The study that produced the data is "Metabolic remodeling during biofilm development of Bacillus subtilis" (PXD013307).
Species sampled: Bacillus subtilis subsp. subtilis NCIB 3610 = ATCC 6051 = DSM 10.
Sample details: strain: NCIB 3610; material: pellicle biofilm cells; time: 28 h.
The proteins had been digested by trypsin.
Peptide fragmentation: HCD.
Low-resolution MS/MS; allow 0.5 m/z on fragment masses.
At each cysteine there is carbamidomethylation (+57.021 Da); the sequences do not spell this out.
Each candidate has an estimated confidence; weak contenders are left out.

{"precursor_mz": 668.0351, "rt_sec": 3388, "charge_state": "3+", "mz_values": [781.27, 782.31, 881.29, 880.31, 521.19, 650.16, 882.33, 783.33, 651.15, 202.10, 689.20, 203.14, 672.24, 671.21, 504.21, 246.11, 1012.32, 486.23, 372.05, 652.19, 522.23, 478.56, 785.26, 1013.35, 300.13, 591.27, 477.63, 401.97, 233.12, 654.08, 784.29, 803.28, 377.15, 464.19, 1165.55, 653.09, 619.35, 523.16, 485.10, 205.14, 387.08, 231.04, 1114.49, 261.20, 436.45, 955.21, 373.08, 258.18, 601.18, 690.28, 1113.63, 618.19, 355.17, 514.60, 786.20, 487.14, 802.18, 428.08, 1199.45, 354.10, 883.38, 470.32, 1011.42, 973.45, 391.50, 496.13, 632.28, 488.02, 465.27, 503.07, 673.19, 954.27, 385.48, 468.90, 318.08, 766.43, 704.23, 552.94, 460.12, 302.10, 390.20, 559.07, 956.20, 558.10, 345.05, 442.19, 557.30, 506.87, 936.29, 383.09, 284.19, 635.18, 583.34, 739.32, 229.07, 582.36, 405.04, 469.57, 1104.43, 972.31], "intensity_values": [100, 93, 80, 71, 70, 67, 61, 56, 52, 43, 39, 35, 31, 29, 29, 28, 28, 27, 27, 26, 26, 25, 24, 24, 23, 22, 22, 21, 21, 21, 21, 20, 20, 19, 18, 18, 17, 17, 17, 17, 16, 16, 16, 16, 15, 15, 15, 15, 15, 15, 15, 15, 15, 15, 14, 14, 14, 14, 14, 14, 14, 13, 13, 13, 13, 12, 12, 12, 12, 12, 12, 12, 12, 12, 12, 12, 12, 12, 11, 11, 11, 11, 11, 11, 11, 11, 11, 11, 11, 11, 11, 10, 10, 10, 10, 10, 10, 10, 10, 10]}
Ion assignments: 261.20 [y2]; 504.21 [y5]; 591.27 [y6]; 704.23 [y7]; 803.28 [y8]; 470.32 [b9^2+]; 650.16 [b12^2+]
First choice: TTKPVLEVAEMVLSGSVNK
Confidence in the match: 98%
PTMs: none; Elemental formula: C87H152N22O29S; Error: +0.9 ppm; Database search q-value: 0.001; Source protein: Acetylglutamate kinase (argB, P68729); Position in protein: 65-83; Protein's organism: Bacillus subtilis; Residues the ladder does not order: T1-A9, E10-M11, G15-V17, N18-K19